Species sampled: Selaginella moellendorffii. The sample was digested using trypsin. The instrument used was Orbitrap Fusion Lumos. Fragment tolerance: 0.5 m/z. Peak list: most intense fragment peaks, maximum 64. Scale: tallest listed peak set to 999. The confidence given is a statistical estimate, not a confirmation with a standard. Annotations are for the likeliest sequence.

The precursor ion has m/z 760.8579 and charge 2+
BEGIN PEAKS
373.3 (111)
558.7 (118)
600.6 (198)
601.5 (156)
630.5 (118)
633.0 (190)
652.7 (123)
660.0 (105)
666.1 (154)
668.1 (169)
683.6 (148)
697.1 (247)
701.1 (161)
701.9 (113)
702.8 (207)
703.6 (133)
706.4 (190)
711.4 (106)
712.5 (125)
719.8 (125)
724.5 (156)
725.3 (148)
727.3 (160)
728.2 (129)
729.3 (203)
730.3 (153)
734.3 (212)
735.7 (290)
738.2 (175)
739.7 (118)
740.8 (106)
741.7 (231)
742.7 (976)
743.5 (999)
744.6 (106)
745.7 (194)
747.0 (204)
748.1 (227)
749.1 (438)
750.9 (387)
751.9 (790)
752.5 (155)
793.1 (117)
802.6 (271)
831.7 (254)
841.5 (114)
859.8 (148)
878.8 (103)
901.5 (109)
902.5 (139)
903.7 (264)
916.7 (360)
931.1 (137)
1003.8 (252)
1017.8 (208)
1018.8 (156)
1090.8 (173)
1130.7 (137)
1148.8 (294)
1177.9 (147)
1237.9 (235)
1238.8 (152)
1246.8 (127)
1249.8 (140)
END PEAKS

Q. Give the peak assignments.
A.
373.3 → y3
558.7 → y5
802.6 → y7
859.8 → y8
916.7 → y9
1003.8 → y10
1090.8 → y11
1177.9 → y12
633.0 → y13++
697.1 → y15++
1148.8 → b14
1249.8 → b15
1130.7 → b14-H2O
751.9 → prec-H2O++

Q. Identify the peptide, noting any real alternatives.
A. AGGASSSSGGPFGQTPR
Estimated confidence: 99%

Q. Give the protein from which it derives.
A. Uncharacterized protein (SELMODRAFT_422742, D8SJE5), residues 252 to 268 (not unique: other genes encoding it, 1).